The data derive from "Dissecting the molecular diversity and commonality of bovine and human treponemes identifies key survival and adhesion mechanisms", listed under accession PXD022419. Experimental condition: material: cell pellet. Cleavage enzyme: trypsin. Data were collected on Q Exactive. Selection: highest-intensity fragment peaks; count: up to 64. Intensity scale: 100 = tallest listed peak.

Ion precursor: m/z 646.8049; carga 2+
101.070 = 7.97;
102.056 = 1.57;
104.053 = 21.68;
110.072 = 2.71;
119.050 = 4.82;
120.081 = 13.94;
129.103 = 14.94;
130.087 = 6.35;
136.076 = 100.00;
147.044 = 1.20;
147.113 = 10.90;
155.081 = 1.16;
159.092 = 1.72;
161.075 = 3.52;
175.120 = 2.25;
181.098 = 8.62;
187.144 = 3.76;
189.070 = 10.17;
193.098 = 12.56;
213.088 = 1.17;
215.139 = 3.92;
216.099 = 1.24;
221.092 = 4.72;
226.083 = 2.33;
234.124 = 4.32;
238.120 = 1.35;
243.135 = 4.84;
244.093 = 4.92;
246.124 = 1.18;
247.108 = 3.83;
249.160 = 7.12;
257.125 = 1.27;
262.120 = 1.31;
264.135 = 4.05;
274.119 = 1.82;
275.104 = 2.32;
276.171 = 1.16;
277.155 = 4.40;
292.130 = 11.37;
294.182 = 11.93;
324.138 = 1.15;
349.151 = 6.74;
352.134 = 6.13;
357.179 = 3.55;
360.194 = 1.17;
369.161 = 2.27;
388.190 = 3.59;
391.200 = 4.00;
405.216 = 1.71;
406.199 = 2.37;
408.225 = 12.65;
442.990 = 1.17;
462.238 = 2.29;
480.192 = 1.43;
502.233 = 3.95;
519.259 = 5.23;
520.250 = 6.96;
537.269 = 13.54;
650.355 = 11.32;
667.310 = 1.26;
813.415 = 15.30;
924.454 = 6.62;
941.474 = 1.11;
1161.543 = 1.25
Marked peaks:
147.113,y1
294.182,y2
408.225,y3
537.269,y4
650.355,y5
813.415,y6
941.474,y7
189.070,b2
352.134,b3
480.192,b4
129.103,y1-H2O
130.087,y1-NH3
276.171,y2-H2O
277.155,y2-NH3
391.200,y3-NH3
519.259,y4-H2O
924.454,y7-NH3
462.238,y7-H2O^2
161.075,a2
324.138,a3
193.098,GY-CO internal
215.139,IE-CO internal
216.099,EN-CO internal
221.092,GY internal
226.083,EN-H2O internal
234.124,NF-CO internal
243.135,IE internal
244.093,EN internal
262.120,NF internal
264.135,YQ-CO internal
292.130,YQ internal
349.151,GYQ internal
357.179,IEN internal
388.190,YIE-H2O internal
405.216,QYI internal
406.199,YIE internal
101.070,imm Q
102.056,imm E
104.053,imm M
120.081,imm F
136.076,imm Y
Possible sequences: {"MGYQYIENFK": 0.99}
Modified residues: none
Cleavages seen: 8 of 9
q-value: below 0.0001
Precursor neutral mass: 1291.595 Da